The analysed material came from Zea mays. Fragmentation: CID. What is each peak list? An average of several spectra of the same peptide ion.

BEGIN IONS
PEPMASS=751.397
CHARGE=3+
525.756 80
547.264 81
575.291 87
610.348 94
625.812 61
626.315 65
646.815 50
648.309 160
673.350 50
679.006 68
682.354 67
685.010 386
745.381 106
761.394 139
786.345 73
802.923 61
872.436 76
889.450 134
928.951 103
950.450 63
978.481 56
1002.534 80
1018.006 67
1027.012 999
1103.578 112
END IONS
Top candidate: AKPVDVSDHTVTLQLTGDLDK
Probability correct: 99%
PTMs: none | Theoretical neutral mass: 2251.1696 Da | Share of listed intensity explained: 90% | Bonds covered: 11 of 20 | Residues the ladder does not order: A1-K2, D5-V6, S7-T10, G17-K21
Peak annotations:
547.26,y5
648.31,y6
761.39,y7
889.45,y8
1002.53,y9
1103.58,y10
928.95,y17(2+)
978.48,y18(2+)
1027.01,y19(2+)
685.01,y19(3+)
610.35,b6
525.76,b10(2+)
575.29,b11(2+)
625.81,b12(2+)
682.35,b13(2+)
802.92,b15(2+)
1018.01,y19-H2O(2+)
673.35,b13-H2O(2+)
745.38,parent-H2O(3+)
626.32,b12(2+) iso1